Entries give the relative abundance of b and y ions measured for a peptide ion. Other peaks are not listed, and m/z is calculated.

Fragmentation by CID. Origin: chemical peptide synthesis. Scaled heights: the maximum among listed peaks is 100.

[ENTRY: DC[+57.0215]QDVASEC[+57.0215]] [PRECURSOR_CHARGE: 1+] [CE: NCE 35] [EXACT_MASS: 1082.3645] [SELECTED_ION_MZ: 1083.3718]
idx	m/z (Th)	Relative	Annotation
1	395.123	2	y3
2	404.123	4	b3
3	466.160	6	y4
4	519.150	12	b4
5	565.229	6	y5
6	618.219	38	b5
7	680.256	6	y6
8	689.256	68	b6
9	776.288	38	b7
10	808.314	5	y7
11	905.331	100	b8
12	968.345	2	y8

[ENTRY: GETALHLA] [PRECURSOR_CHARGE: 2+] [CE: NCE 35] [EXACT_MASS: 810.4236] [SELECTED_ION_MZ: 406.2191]
idx	m/z (Th)	Relative	Annotation
1	187.071	42	b2
2	203.139	8	y2
3	288.119	17	b3
4	313.187	17	y6^2
5	340.198	17	y3
6	359.156	17	b4
7	453.282	33	y4
8	472.240	17	b5
9	524.319	33	y5
10	609.299	17	b6
11	625.367	100	y6

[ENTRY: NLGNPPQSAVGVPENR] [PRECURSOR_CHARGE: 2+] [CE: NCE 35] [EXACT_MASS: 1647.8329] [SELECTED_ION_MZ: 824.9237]
idx	m/z (Th)	Relative	Annotation
1	289.162	4	y2
2	399.199	6	b4
3	515.257	100	y4
4	614.326	3	y5
5	625.828	47	y12^2
6	671.347	17	y6
7	682.849	4	y13^2
8	711.360	11	y14^2
9	721.363	1	b7
10	767.902	3	y15^2
11	770.416	6	y7
12	808.395	1	b8
13	841.453	2	y8
14	879.432	3	b9
15	928.485	4	y9
16	978.500	10	b10
17	1035.522	2	b11
18	1134.590	60	b12
19	1153.596	5	y11
20	1250.649	35	y12
21	1421.713	2	y14

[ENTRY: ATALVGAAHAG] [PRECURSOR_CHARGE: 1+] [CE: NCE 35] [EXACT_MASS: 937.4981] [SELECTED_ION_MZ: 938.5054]
idx	m/z (Th)	Relative	Annotation
1	284.135	4	y3
2	355.172	3	y4
3	426.210	1	y5
4	483.231	17	y6
5	582.299	8	y7
6	584.340	9	b7
7	655.377	17	b8
8	695.383	4	y8
9	766.421	2	y9
10	792.436	53	b9
11	863.473	100	b10
12	867.468	1	y10

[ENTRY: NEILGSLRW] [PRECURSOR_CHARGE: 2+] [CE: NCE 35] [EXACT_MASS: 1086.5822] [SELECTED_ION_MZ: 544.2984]
idx	m/z (Th)	Relative	Annotation
1	205.097	15	y1
2	244.093	34	b2
3	357.177	87	b3
4	361.198	8	y2
5	422.756	3	y7^2
6	442.253	14	b8^2
7	470.261	42	b4
8	474.282	8	y3
9	487.277	3	y8^2
10	527.282	12	b5
11	561.314	15	y4
12	614.314	3	b6
13	618.336	100	y5
14	727.398	3	b7
15	731.420	98	y6
16	844.504	41	y7
17	883.500	35	b8

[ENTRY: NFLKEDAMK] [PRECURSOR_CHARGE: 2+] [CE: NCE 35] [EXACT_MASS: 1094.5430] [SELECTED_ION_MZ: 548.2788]
idx	m/z (Th)	Relative	Annotation
1	262.119	31	b2
2	278.153	15	y2
3	349.190	46	y3
4	361.181	46	y6^2
5	375.203	38	b3
6	409.706	15	b7^2
7	417.723	23	y7^2
8	464.217	15	y4
9	475.226	23	b8^2
10	491.257	62	y8^2
11	503.298	23	b4
12	593.260	54	y5
13	632.340	15	b5
14	721.355	85	y6
15	747.367	69	b6
16	818.404	15	b7
17	834.439	100	y7
18	949.445	31	b8

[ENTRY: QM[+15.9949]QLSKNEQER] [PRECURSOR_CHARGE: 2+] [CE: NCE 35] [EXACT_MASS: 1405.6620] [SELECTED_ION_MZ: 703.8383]
idx	m/z (Th)	Relative	Annotation
1	432.220	50	y3
2	561.263	25	y4
3	616.782	25	b10^2
4	639.809	100	y10^2
5	675.306	100	y5
6	803.401	50	y6
7	890.433	75	y7
8	1003.517	50	y8
9	1131.575	50	y9

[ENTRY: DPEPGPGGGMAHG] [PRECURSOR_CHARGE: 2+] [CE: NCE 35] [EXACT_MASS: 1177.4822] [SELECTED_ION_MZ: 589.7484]
idx	m/z (Th)	Relative	Annotation
1	213.087	7	b2
2	284.135	2	y3
3	342.130	33	b3
4	370.661	9	y9^2
5	415.176	3	y4
6	419.187	27	y10^2
7	439.182	2	b4
8	472.197	4	y5
9	483.709	9	y11^2
10	496.204	6	b5
11	529.219	8	y6
12	532.235	5	y12^2
13	552.232	34	b12^2
14	683.293	7	y8
15	740.314	6	y9
16	764.321	2	b9
17	837.367	100	y10
18	966.410	4	y11

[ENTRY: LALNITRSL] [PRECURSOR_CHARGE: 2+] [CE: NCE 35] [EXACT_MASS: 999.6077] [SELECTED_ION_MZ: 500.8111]
idx	m/z (Th)	Relative	Annotation
1	185.128	54	b2
2	219.134	16	y2
3	295.187	2	y5^2
4	298.213	31	b3
5	352.208	3	y6^2
6	375.235	26	y3
7	391.748	11	b7^2
8	408.751	93	y7^2
9	412.255	56	b4
10	435.264	92	b8^2
11	444.269	21	y8^2
12	476.283	100	y4
13	525.340	26	b5
14	589.367	62	y5
15	626.387	10	b6
16	703.410	95	y6
17	782.488	30	b7
18	816.494	84	y7
19	869.520	36	b8
20	887.531	16	y8

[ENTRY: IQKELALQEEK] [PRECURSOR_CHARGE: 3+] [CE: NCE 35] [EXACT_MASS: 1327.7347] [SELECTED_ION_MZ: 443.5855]
idx	m/z (Th)	Relative	Annotation
1	147.113	2	y1
2	242.150	16	b2
3	267.132	4	y4^2
4	276.155	17	y2
5	306.689	7	b5^2
6	323.674	25	y5^2
7	342.208	15	b6^2
8	359.193	6	y6^2
9	370.245	3	b3
10	398.750	16	b7^2
11	405.198	12	y3
12	415.735	2	y7^2
13	462.779	6	b8^2
14	499.287	4	b4
15	527.301	21	b9^2
16	533.257	49	y4
17	544.303	100	y9^2
18	591.822	8	b10^2
19	608.333	70	y10^2
20	612.372	10	b5
21	646.341	43	y5
22	683.409	24	b6
23	717.378	11	y6
24	796.493	4	b7
25	830.462	2	y7
26	959.504	4	y8

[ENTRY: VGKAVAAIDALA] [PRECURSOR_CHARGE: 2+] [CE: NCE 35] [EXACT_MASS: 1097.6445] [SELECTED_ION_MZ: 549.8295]
idx	m/z (Th)	Relative	Annotation
1	203.139	12	y2
2	274.176	3	y3
3	285.192	4	b3
4	299.190	1	b7^2
5	355.732	2	b8^2
6	356.229	3	b4
7	389.203	18	y4
8	413.245	22	b9^2
9	448.764	87	b10^2
10	455.298	46	b5
11	471.785	3	y10^2
12	500.295	2	y11^2
13	502.287	16	y5
14	505.306	100	b11^2
15	526.335	23	b6
16	573.324	8	y6
17	597.372	30	b7
18	644.361	15	y7
19	710.456	71	b8
20	743.430	2	y8
21	814.467	1	y9
22	825.483	18	b9
23	896.520	97	b10
24	1009.604	1	b11

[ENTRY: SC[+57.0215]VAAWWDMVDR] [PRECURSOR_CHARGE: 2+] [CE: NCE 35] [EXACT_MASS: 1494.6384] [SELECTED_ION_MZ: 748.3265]
idx	m/z (Th)	Relative	Annotation
1	248.070	8	b2
2	290.146	9	y2
3	347.138	13	b3
4	389.214	8	y3
5	418.175	12	b4
6	489.213	27	b5
7	520.255	14	y4
8	575.261	1	y9^2
9	624.795	3	y10^2
10	635.282	41	y5
11	675.292	39	b6
12	704.810	4	y11^2
13	821.361	96	y6
14	861.371	21	b7
15	976.398	9	b8
16	1007.440	100	y7
17	1078.477	54	y8
18	1107.439	10	b9
19	1149.515	54	y9
20	1206.507	15	b10
21	1248.583	27	y10
22	1321.534	6	b11

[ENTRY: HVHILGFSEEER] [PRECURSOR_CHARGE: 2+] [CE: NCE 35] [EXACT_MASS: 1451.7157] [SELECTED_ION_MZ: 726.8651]
idx	m/z (Th)	Relative	Annotation
1	237.135	19	b2
2	304.162	9	y2
3	374.194	4	b3
4	433.204	5	y3
5	487.278	17	b4
6	562.247	3	y4
7	600.362	32	b5
8	608.801	66	y10^2
9	649.279	13	y5
10	657.383	8	b6
11	658.336	23	y11^2
12	796.347	12	y6
13	804.452	9	b7
14	853.369	67	y7
15	891.484	2	b8
16	966.453	74	y8
17	1020.526	3	b9
18	1079.537	36	y9
19	1149.569	10	b10
20	1216.596	100	y10
21	1278.611	4	b11
22	1315.664	2	y11